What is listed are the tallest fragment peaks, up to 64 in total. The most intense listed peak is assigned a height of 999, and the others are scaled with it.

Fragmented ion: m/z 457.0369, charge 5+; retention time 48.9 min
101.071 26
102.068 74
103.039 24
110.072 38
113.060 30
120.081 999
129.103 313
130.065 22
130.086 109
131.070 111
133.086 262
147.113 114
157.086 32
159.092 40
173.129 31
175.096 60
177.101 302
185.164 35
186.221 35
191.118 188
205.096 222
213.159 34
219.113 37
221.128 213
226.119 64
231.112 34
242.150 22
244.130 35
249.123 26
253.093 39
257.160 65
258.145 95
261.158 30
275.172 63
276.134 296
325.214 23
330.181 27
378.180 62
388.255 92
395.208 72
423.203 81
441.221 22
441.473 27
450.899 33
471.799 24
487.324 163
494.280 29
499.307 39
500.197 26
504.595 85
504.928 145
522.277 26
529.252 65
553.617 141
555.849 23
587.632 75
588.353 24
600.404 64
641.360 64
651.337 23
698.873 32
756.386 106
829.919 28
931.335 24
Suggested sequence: GFAFVTFDDHDSVDKIVIQK
Probability: 99%
Close rivals: -
PTMs: none | Elemental formula: C105H157N25O32 | Theoretical neutral mass: 2280.1426 Da | Error: +2.4 ppm | Intensity explained: 77% | Neutral mass: 2280.148 Da | Order not shown by the fragments: G1-F2, H10-S12, V13-K15
Assigned peaks:
101.071 26 imm Q
102.068 74 none
103.039 24 none
110.072 38 imm H
113.060 30 none
120.081 999 imm F
129.103 313 y(1)-18
130.065 22 none
130.086 109 y(1)-17
131.070 111 none
133.086 262 none
147.113 114 y(1)
157.086 32 none
159.092 40 none
173.129 31 none
175.096 60 none
177.101 302 a(2)
185.164 35 internal-IV-28
186.221 35 none
191.118 188 internal-FA-28
205.096 222 b(2)
213.159 34 internal-IV
219.113 37 internal-FA
221.128 213 internal-TF-28
226.119 64 none
231.112 34 internal-TF-18
242.150 22 internal-IQ
244.130 35 internal-DK
249.123 26 internal-TF
253.093 39 internal-DH
257.160 65 y(2)-18
258.145 95 y(2)-17
261.158 30 none
275.172 63 y(2)
276.134 296 b(3)
325.214 23 none
330.181 27 none
378.180 62 none
388.255 92 y(3)
395.208 72 a(4)
423.203 81 b(4)
441.221 22 none
441.473 27 none
450.899 33 none
471.799 24 y(8)^2+
487.324 163 y(4)
494.280 29 none
499.307 39 none
500.197 26 none
504.595 85 y(13)^3+
504.928 145 y(13)^3+ 13C
522.277 26 b(5)
529.252 65 none
553.617 141 y(14)^3+
555.849 23 none
587.632 75 none
588.353 24 none
600.404 64 y(5)
641.360 64 y(11)^2+
651.337 23 none
698.873 32 y(12)^2+
756.386 106 y(13)^2+
829.919 28 y(14)^2+
931.335 24 none

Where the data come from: Origin (species): Homo sapiens. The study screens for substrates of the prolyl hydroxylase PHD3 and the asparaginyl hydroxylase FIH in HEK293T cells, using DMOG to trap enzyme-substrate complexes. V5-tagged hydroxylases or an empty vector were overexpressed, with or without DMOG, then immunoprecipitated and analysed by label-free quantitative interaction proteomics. Conditions of this sample: strain: HEK293T; medium: DMEM with 10% fetal calf serum and 2 mM glutamine; method: Q Exactive, HCD, label-free. Protein digestion was performed with trypsin. Fragmentation was carried out by HCD.